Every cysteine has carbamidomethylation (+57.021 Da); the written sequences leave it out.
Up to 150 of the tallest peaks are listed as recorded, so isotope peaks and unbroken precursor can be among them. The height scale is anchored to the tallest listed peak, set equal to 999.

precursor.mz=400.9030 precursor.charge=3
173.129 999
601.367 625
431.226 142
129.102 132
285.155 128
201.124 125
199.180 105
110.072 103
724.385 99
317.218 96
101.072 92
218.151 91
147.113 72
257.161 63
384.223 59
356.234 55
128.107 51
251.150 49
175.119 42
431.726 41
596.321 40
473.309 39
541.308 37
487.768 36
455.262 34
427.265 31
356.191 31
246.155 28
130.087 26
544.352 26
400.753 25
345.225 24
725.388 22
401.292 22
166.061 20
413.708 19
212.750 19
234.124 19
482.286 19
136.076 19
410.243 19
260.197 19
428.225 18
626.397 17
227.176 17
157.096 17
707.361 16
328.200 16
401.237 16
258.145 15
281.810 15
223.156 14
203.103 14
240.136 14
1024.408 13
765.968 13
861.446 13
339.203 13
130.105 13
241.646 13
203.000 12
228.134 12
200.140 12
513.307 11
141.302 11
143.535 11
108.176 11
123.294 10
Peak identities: 101.072 [immonium Q] | 110.072 [immonium H] | 175.119 [y1] | 199.180 [a2] | 227.176 [b2] | 241.646 [y4 2+] | 246.155 [y2] | 328.200 [y3-NH3] | 345.225 [y3] | 431.226 [y7 2+] | 431.726 [y7 2+ iso1] | 482.286 [y4] | 487.768 [y8 2+] | 596.321 [y5] | 707.361 [y6-NH3] | 724.385 [y6] | 725.388 [y6 iso1] | 861.446 [y7]
Hits:
- LLLHQNHVAR, secure
Formula: C53H89N19O13 | Error: -1.3 ppm | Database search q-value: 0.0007 | Neutral mass: 1199.687 Da | Residues whose order the peaks leave open: none

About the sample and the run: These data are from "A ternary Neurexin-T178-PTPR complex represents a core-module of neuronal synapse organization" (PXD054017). Species listed for the study: Mus musculus and Rattus norvegicus. Proteins were digested with trypsin.